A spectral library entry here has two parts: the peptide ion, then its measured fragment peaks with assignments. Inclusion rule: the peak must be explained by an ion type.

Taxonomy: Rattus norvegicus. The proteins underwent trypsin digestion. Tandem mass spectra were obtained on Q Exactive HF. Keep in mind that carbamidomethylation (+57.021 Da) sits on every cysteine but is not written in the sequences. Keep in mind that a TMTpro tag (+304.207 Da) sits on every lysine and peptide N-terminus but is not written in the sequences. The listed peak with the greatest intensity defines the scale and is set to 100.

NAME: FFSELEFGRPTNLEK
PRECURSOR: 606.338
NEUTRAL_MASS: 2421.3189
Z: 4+
Peak m/z	rel. int.	ion
120.081	83	imm(F)
305.214	17	intact tag
424.288	7	a1
451.320	68	y1
452.283	34	b1
580.363	21	y2
599.351	30	b2
668.373	36	b3-H2O
686.383	27	b3
787.430	15	a4
797.415	17	b4-H2O
815.426	100	b4
928.510	12	b5
1005.590	11	y6
1057.560	15	b6
1218.712	33	y8
1348.760	8	y9-NH3
1365.781	83	y9
1476.810	16	y10-H2O
1494.823	71	y10
1607.907	22	y11
1701.895	7	a12
1729.886	26	b12
Match confidence: very strong, 99%